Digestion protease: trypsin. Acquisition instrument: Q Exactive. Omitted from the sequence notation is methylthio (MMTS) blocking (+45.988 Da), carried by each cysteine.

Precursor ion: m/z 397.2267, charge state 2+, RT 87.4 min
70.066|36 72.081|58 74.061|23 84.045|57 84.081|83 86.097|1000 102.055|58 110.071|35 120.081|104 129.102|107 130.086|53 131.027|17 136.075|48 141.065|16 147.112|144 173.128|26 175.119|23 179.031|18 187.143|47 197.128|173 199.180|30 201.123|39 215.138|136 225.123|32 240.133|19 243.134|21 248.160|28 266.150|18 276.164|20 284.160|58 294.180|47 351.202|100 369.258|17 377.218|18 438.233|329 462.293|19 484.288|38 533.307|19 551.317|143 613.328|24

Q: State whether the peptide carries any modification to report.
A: Negative.

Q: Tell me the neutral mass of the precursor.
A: 792.439 Da, the result of (m/z minus 1.00728) times 2.

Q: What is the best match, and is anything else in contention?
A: ELLSGFK
How sure: 0.99

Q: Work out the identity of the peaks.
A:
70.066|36[unassigned] 72.081|58[unassigned] 74.061|23[unassigned] 84.045|57[immonium E-H2O] 84.081|83[immonium K-NH3] 86.097|1000[immonium L/I] 102.055|58[a(1)] 110.071|35[unassigned] 120.081|104[immonium F] 129.102|107[y(1)-H2O] 130.086|53[y(1)-NH3] 131.027|17[unassigned] 136.075|48[unassigned] 141.065|16[unassigned] 147.112|144[y(1)] 173.128|26[int(LS-CO)] 175.119|23[unassigned] 179.031|18[unassigned] 187.143|47[unassigned] 197.128|173[unassigned] 199.180|30[unassigned] 201.123|39[int(LS)] 215.138|136[a(2)] 225.123|32[b(2)-H2O] 240.133|19[unassigned] 243.134|21[b(2)] 248.160|28[unassigned] 266.150|18[unassigned] 276.164|20[y(5)^2+] 284.160|58[unassigned] 294.180|47[y(2)] 351.202|100[y(3)] 369.258|17[unassigned] 377.218|18[unassigned] 438.233|329[y(4)] 462.293|19[unassigned] 484.288|38[unassigned] 533.307|19[y(5)-H2O] 551.317|143[y(5)] 613.328|24[unassigned]

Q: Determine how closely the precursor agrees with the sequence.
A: The m/z should be 397.2264 in theory, so the error is +0.9 ppm.

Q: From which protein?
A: Ribosome assembly protein 1 (RIA1, P53893), residues 851 to 857.

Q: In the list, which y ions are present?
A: y1, y2, y3, y4 and y5.

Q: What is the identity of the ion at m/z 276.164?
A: What appears at m/z 276.164 is y(5)^2+, namely the last 5 residues (LSGFK), charge 2+.